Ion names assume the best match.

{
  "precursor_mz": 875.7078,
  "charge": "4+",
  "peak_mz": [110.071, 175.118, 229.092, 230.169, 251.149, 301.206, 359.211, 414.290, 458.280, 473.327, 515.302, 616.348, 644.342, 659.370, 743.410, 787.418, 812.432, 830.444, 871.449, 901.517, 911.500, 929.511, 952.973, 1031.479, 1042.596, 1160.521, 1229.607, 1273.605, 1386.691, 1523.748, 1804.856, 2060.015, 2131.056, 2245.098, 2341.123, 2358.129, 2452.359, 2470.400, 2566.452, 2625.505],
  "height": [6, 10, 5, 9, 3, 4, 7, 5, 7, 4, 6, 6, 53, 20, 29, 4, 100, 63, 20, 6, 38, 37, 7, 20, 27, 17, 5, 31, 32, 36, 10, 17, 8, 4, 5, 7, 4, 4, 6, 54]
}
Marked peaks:
  175.118 y1
  659.370 y5
  871.449 y7
  1031.479 y8
  1160.521 y9
  1273.605 y10
  1386.691 y11
  1523.748 y12
  1804.856 y15
  2060.015 y18
  2131.056 y19
  2245.098 y20
  1229.607 y22++
  359.211 b1
  458.280 b2
  515.302 b3
  644.342 b4
  743.410 b5
  830.444 b6
  929.511 b7
  1042.596 b8
  2341.123 y21-H2O
  812.432 b6-H2O
  911.500 b7-H2O
  616.348 a4
  901.517 a7
  229.092 int(NN)
  251.149 int(HL)
  110.071 immonium H
  230.169 tag ion
Candidate: [TMT6plex]-EVGEVSVLVNNAGVVSGHHLLEC[Carbamidomethyl]PDELIER
Posterior probability: 99%
Share of listed intensity explained: 87%
Bond coverage: 20 of 29
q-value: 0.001
Neutral mass: 3498.802 Da
Order not fixed by the main ion series: V9-N10, G13-V15, S16-H18, P24-D25, E26-E29

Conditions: Organism of origin: Homo sapiens. Sample details: strain: hiPSC-derived retinal pigment epithelium (from IMR-90 fibroblast iPSCs); material: cells. The sample was digested using trypsin. The instrument used was Q Exactive. Where isotope peaks gave a fragment's charge, it was converted to its singly charged m/z.